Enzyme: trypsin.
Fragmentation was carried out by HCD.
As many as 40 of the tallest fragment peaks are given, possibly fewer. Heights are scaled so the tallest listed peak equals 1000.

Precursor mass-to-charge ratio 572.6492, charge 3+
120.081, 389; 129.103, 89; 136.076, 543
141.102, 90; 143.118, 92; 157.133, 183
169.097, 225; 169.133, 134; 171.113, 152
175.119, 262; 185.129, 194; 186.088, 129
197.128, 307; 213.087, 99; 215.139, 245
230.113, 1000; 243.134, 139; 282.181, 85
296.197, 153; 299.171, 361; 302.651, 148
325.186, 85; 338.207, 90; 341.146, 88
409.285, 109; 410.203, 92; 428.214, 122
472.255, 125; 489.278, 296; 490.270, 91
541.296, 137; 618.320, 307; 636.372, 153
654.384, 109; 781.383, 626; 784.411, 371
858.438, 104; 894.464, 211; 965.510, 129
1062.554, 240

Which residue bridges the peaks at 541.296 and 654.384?
The separation is 113.088, consistent with leucine or isoleucine (L/I) at residue mass 113.084.

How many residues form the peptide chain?
The peptide has 15 residues.

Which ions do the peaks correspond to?
136.076,immonium Y
141.102,int PA-CO
157.133,int IA-CO
169.097,int PA
175.119,y1
185.129,int IA
186.088,int AN
215.139,a2
243.134,b2
282.181,int LPA
299.171,int IAN
325.186,int NLP
338.207,b3-H2O
472.255,y4-NH3
489.278,y4
541.296,b5
618.320,y5
636.372,b6-H2O
654.384,b6
781.383,y6
894.464,y7
965.510,y8
1062.554,y9

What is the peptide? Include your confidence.
ELIANLPAIYENLSR
Est. probability: 99%

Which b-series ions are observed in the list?
b2, b5 and b6.

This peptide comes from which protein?
Receptor Mediated Endocytosis family member (EmuJ_000851900, A0A068Y8S1), residues 329 to 343.

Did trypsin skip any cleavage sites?
None.

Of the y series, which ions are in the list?
y1, y4, y5, y6, y7, y8 and y9.